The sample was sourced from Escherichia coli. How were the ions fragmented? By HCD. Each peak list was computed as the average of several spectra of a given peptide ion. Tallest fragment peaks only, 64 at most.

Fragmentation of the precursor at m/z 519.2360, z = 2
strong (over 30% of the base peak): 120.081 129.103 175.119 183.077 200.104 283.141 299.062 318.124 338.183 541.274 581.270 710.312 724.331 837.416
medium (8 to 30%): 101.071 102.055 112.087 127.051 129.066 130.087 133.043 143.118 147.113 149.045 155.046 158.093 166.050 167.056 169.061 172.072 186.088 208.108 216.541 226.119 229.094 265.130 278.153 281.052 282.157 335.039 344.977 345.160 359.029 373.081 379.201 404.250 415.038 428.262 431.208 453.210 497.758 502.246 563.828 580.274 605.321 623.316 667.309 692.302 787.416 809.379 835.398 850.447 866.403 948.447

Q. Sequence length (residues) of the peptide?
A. Residues: 9.

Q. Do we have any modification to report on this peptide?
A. Modifications to report: none.

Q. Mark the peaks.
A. 101.071: Q immonium, 102.055: E immonium, 112.087: R-NH3 immonium, 155.046: b2-NH3, 158.093: y1-NH3, 172.072: b2, 175.119: y1, 229.094: b3, 338.183: y2, 453.210: y3, 581.270: y4, 692.302: y5-H2O, 710.312: y5, 809.379: y6, 866.403: y7

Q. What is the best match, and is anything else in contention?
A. GNGVEQDYR (99%)

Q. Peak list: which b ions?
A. b2 and b3.